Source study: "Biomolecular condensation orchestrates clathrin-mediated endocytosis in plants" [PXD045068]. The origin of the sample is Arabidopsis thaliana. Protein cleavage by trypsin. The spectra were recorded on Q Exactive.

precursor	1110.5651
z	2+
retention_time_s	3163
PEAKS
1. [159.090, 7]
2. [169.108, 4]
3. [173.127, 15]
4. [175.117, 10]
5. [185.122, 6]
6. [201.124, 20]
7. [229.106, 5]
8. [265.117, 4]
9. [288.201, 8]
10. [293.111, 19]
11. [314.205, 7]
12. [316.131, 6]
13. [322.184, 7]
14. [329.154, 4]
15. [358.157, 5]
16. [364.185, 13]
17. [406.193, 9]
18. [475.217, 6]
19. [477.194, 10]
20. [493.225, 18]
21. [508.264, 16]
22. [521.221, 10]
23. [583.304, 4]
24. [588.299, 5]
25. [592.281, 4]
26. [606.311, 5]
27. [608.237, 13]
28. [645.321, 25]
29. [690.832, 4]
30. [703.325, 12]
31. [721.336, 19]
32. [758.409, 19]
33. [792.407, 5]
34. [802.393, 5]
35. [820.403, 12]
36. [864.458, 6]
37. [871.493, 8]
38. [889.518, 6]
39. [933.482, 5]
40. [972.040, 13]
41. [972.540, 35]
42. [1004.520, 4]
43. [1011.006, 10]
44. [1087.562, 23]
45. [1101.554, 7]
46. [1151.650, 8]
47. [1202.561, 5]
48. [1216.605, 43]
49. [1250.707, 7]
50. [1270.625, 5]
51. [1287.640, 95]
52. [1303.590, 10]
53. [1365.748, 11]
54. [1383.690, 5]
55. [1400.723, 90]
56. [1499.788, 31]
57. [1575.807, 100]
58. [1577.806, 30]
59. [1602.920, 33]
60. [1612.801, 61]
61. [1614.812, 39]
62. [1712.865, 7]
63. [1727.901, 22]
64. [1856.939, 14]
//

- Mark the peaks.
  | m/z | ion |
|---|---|
| 175.117 | y(1) |
| 322.184 | y(2) |
| 508.264 | y(3) |
| 645.321 | y(4) |
| 758.409 | y(5) |
| 871.493 | y(6) |
| 972.540 | y(7) |
| 1087.562 | y(8) |
| 1216.605 | y(9) |
| 1287.640 | y(10) |
| 1400.723 | y(11) |
| 1499.788 | y(12) |
| 1614.812 | y(13) |
| 1727.901 | y(14) |
| 864.458 | y(14) 2+ |
| 1856.939 | y(15) |
| 201.124 | b(2) |
| 364.185 | b(3) |
| 493.225 | b(4) |
| 606.311 | b(5) |
| 721.336 | b(6) |
| 820.403 | b(7) |
| 933.482 | b(8) |
| 1004.520 | b(9) |
| 1575.807 | b(14) |
| 1712.865 | b(15) |
| 1270.625 | y(10)-NH3 |
| 1383.690 | y(11)-NH3 |
| 475.217 | b(4)-H2O |
| 588.299 | b(5)-H2O |
| 703.325 | b(6)-H2O |
| 802.393 | b(7)-H2O |
| 173.127 | a(2) |
| 792.407 | a(7) |
| 1101.554 | precursor-H2O 2+ |
| 265.117 | YE-CO internal |
| 293.111 | YE internal |
| 358.157 | ELD internal |
| 406.193 | LYE internal |
| 521.221 | YELD internal |
| 159.090 | W immonium |

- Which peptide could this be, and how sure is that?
  SLYELDVLAEDTILHWFR
Confidence in the match: 0.99
Also possible: none
Looks chimeric with: MPSYEPVLTEFFWDMVTK, charge 2, m/z 1110.52; its peaks: b(3) 316.131, b(5) 608.237, y(10) 1303.590, y(13) 1612.801